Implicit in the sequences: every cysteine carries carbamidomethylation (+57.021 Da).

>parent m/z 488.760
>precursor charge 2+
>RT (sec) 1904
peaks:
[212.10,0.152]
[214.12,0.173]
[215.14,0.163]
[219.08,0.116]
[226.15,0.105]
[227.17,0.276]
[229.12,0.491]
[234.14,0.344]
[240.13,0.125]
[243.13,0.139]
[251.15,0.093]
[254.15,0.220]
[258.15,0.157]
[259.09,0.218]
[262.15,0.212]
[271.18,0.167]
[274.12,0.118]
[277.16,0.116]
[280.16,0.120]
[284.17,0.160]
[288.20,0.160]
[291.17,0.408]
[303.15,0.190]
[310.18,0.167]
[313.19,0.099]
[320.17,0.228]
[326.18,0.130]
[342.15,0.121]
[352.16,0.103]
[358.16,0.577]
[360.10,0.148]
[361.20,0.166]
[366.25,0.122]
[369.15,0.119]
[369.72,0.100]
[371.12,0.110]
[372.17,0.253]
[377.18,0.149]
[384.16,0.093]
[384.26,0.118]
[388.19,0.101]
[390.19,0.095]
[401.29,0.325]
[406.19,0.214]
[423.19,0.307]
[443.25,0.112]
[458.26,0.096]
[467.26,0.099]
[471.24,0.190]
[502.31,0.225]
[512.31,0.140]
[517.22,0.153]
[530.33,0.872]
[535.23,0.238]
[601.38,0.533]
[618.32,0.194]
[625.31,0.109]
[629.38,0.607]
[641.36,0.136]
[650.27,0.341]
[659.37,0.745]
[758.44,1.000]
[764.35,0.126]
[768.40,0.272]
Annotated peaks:
| m/z | ion |
|---|---|
| 288.20 | y2 |
| 401.29 | y3 |
| 530.33 | y4 |
| 659.37 | y5 |
| 758.44 | y6 |
| 219.08 | b2 |
| 271.18 | y2-NH3 |
| 384.26 | y3-NH3 |
| 512.31 | y4-H2O |
| 641.36 | y5-H2O |
| 254.15 | b3-CH4SO |
| 358.16 | int(VEE) |
| 372.17 | int(EEL) |
| 471.24 | int(VEEL) |
Proposed sequence: AM[Oxidation]VEELLR (0.99)
Chemical formula: C41H73N11O14S
Explained intensity: 35%
Bond coverage: 5 of 7
Stretches of unproven order: A1-M2, L7-R8

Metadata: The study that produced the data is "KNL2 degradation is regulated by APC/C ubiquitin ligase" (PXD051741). Species sampled: Arabidopsis thaliana. Recorded for this sample: extract: IgG bead affinity purification, in-gel tryptic digest. Protease: trypsin. The mass spectrometer was maXis.